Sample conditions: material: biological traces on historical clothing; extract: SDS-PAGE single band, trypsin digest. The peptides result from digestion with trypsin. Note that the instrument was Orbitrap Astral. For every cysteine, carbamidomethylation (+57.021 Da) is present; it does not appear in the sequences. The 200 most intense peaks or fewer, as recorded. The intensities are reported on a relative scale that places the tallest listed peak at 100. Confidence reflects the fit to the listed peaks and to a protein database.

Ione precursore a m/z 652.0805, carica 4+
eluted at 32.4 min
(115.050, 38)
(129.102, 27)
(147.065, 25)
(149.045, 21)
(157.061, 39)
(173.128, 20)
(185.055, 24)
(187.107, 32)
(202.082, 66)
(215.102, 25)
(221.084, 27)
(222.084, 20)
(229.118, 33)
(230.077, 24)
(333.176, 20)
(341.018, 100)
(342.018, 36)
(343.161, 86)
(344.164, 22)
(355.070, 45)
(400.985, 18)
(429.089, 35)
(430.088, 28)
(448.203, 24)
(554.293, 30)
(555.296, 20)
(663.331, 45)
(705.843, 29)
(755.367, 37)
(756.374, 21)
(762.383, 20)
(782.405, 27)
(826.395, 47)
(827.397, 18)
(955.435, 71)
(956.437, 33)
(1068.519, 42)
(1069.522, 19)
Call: SNPNKDVIDVLNDLIEYSKDGEK
How sure: highly likely
Mods: none | Molecular formula: C112H181N29O42 | Error: +0.4 ppm | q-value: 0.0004 | Measured neutral mass: 2604.293 Da | Residues the ladder does not order: S1-N2, P3-V7, I8-V10, N12-L14, S18-K19, G21-K23
Fragment assignments: [(129.102, "y1-18"), (185.055, "b2-17"), (202.082, "b2"), (333.176, "y3"), (343.161, "internal-LND"), (344.164, "internal-LND isotope"), (448.203, "y4"), (554.293, "internal-PNKDV"), (555.296, "internal-PNKDV isotope"), (663.331, "y6"), (705.843, "y12^2"), (755.367, "b7"), (756.374, "b7 isotope"), (762.383, "y13^2"), (826.395, "y7"), (827.397, "y7 isotope"), (955.435, "y8"), (956.437, "y8 isotope"), (1068.519, "y9"), (1069.522, "y9 isotope")]